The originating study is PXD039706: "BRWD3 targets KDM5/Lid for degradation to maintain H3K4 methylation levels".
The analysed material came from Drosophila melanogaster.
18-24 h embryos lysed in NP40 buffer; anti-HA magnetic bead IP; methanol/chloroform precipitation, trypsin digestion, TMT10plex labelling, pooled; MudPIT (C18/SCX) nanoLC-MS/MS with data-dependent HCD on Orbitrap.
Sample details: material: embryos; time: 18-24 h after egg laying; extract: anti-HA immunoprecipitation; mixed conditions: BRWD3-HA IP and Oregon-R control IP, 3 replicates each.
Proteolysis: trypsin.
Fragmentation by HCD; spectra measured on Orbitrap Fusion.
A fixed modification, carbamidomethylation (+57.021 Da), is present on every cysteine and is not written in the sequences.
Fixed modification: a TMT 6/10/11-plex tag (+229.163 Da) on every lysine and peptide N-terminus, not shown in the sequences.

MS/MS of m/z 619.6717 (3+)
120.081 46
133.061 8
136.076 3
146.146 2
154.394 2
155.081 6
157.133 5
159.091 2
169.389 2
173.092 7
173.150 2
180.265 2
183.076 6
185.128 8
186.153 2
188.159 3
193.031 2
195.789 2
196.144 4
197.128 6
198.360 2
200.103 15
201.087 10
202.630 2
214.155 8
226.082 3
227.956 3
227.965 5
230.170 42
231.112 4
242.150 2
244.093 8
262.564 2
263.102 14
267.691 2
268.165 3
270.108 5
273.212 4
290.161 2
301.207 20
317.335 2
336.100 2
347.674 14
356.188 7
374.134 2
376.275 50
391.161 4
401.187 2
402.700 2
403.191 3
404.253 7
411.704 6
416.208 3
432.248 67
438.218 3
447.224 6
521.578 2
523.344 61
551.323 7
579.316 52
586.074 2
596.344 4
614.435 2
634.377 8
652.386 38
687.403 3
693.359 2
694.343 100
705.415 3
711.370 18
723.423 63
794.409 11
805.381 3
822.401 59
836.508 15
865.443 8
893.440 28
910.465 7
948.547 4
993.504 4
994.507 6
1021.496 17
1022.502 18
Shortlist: {"AMFDQAQIAEFK": "99%"}
Error: +1.3 ppm
Backbone bonds with an ion: 11 of 11
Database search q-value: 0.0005
Protein: Myosin regulatory light chain sqh (sqh, P40423)
Stretches of unproven order: none
Interpreted peaks: 694.34 b4 | 432.25 b2 | 723.42 y4 | 523.34 y2 | 822.40 b5 | 579.32 b3 | 376.28 y1 | 120.08 imm. F | 230.17 tag ion | 652.39 y3 | 893.44 b6 | 301.21 b1 | 1022.50 b7 isotope | 1021.50 b7 | 200.10 internal QA | 836.51 y5 | 263.10 internal FD | 794.41 a5 | 201.09 internal AE | 244.09 internal DQ | 214.16 internal QI-CO | 865.44 a6 | 185.13 internal IA | 634.38 y3-H2O | 173.09 internal AE-CO | 404.25 a2 | 551.32 a3 | 183.08 internal AE-H2O | 157.13 internal IA-CO | 273.21 a1 | 993.50 a7 | 391.16 internal FDQ | 805.38 b5-NH3 | 705.42 y4-H2O | 242.15 internal QI